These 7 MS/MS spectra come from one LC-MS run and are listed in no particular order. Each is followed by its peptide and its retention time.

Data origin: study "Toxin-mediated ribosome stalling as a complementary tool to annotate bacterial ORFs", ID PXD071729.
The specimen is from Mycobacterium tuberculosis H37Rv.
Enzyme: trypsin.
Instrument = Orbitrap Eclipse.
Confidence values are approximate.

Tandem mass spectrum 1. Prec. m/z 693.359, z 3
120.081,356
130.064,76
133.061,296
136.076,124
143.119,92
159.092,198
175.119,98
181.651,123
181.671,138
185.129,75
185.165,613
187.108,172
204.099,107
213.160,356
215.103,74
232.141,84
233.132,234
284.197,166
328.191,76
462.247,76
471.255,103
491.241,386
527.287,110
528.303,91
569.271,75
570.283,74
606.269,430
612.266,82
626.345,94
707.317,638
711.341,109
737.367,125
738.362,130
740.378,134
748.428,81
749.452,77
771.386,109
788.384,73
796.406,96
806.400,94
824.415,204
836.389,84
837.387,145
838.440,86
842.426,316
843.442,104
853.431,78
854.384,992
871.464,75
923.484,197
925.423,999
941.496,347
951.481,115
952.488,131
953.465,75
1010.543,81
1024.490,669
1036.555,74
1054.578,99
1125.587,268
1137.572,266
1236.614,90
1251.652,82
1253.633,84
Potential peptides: {"LVAAGDVDTVIVAFTDMQGR": "99%"}
Peak annotations:
mz,ion
175.119,y_1 +R
232.141,y_2 +G
491.241,y_4 +MQ
606.269,y_5 +D
707.317,y_6 +T
854.384,y_7 +F
925.423,y_8 +A
1024.490,y_9 +V
1137.572,y_10 +I
213.160,b_2 +LV
284.197,b_3 +A
527.287,b_6 +AGD
626.345,b_7 +V
842.426,b_9 +DT
941.496,b_10 +V
1054.578,b_11 +I
824.415,b_9-H2O
923.484,b_10-H2O
185.165,a_2
187.108,int DV-CO
215.103,int DV
120.081,immonium F
Elution time: 113.5 minutes

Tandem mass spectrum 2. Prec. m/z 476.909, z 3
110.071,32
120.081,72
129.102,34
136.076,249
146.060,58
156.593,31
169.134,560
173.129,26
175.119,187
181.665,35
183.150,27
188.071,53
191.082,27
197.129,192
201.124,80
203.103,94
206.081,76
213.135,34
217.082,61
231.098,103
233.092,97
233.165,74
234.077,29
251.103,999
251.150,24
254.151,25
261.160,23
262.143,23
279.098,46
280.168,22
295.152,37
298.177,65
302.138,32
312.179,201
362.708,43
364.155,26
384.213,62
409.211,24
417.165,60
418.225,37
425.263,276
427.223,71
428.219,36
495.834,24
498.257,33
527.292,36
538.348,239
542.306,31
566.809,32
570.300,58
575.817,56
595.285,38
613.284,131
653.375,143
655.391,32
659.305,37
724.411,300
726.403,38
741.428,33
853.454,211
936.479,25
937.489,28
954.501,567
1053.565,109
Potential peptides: {"DYPVTEADILHR": "99%"}
Peak annotations:
mz,ion
175.119,y_1 +R
312.179,y_2 +H
156.593,y_2++
425.263,y_3 +L
213.135,y_3++
538.348,y_4 +I
653.375,y_5 +D
724.411,y_6 +A
362.708,y_6++
853.454,y_7 +E
954.501,y_8 +T
1053.565,y_9 +V
527.292,y_9++
575.817,y_10++ +P
384.213,y_10+++
279.098,b_2 +DY
295.152,y_2-NH3
261.160,y_4-NH3++
418.225,y_7-H2O++
566.809,y_10-H2O++
251.103,a_2
169.134,int PV-CO
173.129,int VT-CO
197.129,int PV
201.124,int VT
203.103,int TE-CO
231.098,int TE
251.150,int LH
280.168,int PVT-H2O
298.177,int PVT
302.138,int TEA
417.165,int TEAD
427.223,int PVTE
498.257,int PVTEA
613.284,int PVTEAD
110.071,immonium H
136.076,immonium Y
Elution time: 71.3 minutes

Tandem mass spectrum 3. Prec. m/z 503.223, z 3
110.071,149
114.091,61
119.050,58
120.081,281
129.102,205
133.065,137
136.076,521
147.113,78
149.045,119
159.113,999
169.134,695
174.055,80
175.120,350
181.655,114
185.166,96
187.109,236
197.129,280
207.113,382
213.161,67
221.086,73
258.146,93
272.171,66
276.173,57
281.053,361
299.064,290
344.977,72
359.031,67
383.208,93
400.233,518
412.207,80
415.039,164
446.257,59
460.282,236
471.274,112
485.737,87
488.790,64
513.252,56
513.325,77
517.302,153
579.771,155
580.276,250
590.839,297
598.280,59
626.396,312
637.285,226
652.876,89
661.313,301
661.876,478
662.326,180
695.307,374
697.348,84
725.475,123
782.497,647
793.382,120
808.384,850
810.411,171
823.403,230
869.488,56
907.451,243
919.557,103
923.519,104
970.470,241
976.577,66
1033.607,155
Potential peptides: {"AYDGMFKDEFER": "99%"}
Peak annotations:
mz,ion
175.120,y_1 +R
580.276,y_4 +EFE
695.307,y_5 +D
823.403,y_6 +K
412.207,y_6++
970.470,y_7 +F
485.737,y_7++
579.771,y_9++ +GM
637.285,y_10++ +D
207.113,a_2
120.081,immonium F
136.076,immonium Y
Apparently also in the isolation window: SVAAFGGHGVLIPQR (3+, m/z 503.62): b_2 187.109, b_3 258.146, y_3 400.233, y_6 725.475, y_7 782.497, y_8 919.557, y_9 976.577
Elution time: 73.3 minutes

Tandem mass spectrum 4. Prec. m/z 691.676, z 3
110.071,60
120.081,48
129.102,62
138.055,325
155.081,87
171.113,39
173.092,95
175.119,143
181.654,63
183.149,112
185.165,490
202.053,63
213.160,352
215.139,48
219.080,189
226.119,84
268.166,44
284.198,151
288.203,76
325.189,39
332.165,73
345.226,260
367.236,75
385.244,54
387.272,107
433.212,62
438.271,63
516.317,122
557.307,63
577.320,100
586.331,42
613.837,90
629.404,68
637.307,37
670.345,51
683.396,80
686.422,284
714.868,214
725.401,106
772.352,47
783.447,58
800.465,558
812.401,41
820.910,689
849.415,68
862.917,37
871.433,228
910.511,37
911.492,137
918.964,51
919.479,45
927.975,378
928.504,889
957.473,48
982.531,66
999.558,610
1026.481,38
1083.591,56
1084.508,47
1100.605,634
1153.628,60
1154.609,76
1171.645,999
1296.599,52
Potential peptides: {"AM[+15.9949]LTPDSDRITMPAPDGIR": "99%"}
Peak annotations:
mz,ion
175.119,y_1 +R
288.203,y_2 +I
345.226,y_3 +G
557.307,y_5 +PD
725.401,y_7 +PA
613.837,y_11++
714.868,y_13++ +SD
820.910,y_15++ +PD
871.433,y_16++ +T
927.975,y_17++ +L
219.080,b_2 +AM[+15.9949]
332.165,b_3 +L
433.212,b_4 +T
812.401,y_15-NH3++
862.917,y_16-NH3++
918.964,y_17-H2O++
155.081,b_2-CH4SO
268.166,b_3-CH4SO
670.345,parent-CH4SO+++
Apparently also in the isolation window: LVATAQNGLEVLR (2+, m/z 692.40): b_2 213.160, b_3 284.198, b_4 385.244, y_3 387.272, y_4 516.317, y_6 686.422, y_7 800.465, y_9 999.558, y_10 1100.605, y_11 1171.645
Elution time: 77.5 minutes

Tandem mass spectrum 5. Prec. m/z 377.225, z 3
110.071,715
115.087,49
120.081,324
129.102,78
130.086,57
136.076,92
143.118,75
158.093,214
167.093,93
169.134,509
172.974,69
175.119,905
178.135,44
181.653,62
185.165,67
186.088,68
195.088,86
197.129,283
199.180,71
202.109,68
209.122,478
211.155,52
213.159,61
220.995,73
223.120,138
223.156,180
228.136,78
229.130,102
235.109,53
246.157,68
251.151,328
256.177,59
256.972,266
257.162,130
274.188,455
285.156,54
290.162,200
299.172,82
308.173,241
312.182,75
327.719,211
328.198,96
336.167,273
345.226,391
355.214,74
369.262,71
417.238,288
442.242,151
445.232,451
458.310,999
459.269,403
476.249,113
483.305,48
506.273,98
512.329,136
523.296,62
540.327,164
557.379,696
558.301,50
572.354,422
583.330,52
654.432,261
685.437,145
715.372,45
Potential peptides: {"HLGHLLNAVR": "99%"}
Peak annotations:
mz,ion
175.119,y_1 +R
274.188,y_2 +V
345.226,y_3 +A
459.269,y_4 +N
572.354,y_5 +L
685.437,y_6 +L
251.151,b_2 +HL
308.173,b_3 +G
445.232,b_4 +H
223.120,b_4++
158.093,y_1-NH3
257.162,y_2-NH3
328.198,y_3-NH3
442.242,y_4-NH3
290.162,b_3-H2O
223.156,a_2
417.238,a_4
167.093,int GH-CO
186.088,int NA
195.088,int GH
228.136,int LN
285.156,int NAV
299.172,int LNA
110.071,immonium H
Apparently also in the isolation window: RVLNGLSDVR (3+, m/z 376.89): b_2 256.177, b_3 369.262, y_4 476.249, b_4 483.305, b_5 540.327
Elution time: 50.2 minutes

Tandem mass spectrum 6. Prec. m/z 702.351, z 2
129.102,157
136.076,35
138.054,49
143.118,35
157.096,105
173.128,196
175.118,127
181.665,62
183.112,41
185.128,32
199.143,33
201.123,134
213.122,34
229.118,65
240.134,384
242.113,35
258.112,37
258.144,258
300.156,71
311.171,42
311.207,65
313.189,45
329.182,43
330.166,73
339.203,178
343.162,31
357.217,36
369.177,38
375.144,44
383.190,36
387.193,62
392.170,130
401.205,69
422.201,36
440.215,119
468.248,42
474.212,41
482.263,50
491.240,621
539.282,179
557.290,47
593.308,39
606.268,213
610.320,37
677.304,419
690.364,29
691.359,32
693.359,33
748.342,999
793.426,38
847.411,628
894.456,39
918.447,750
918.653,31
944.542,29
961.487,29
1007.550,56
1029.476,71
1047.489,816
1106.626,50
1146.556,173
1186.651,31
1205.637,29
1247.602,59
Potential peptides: {"GVTVEAVAADVGC[+57.0215]R": "99%"}
Peak annotations:
mz,ion
175.118,y_1 +R
392.170,y_3 +GC[+57.0215]
491.240,y_4 +V
606.268,y_5 +D
677.304,y_6 +A
748.342,y_7 +A
847.411,y_8 +V
918.447,y_9 +A
1047.489,y_10 +E
1146.556,y_11 +V
1247.602,y_12 +T
157.096,b_2 +GV
258.144,b_3 +T
357.217,b_4 +V
557.290,b_6 +EA
375.144,y_3-NH3
474.212,y_4-NH3
1029.476,y_10-H2O
240.134,b_3-H2O
339.203,b_4-H2O
468.248,b_5-H2O
539.282,b_6-H2O
129.102,a_2
173.128,int VT-CO
183.112,int VT-H2O
201.123,int VT
229.118,int VE
300.156,int VEA
313.189,int AVAA
330.166,int TVE
343.162,int ADVG
401.205,int TVEA
Elution time: 72.9 minutes

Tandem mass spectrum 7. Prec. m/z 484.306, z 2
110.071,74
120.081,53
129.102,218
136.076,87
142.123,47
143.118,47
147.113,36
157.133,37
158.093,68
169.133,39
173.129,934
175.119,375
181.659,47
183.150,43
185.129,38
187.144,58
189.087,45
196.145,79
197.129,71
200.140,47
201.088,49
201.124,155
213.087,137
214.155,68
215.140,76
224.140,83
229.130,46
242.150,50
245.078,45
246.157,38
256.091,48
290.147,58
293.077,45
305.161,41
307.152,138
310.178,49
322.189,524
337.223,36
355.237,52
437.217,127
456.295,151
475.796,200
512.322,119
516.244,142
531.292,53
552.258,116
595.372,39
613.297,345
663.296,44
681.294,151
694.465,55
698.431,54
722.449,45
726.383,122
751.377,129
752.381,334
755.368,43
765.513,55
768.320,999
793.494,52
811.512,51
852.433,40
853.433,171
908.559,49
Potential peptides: {"RIIEPLAR": "99%"}
Peak annotations:
mz,ion
175.119,y_1 +R
246.157,y_2 +A
456.295,y_4 +PL
698.431,y_6 +IE
811.512,y_7 +I
512.322,b_4
722.449,b_6 +PL
793.494,b_7 +A
158.093,y_1-NH3
229.130,y_2-NH3
694.465,a_6
475.796,parent-NH3++
Elution time: 48.4 minutes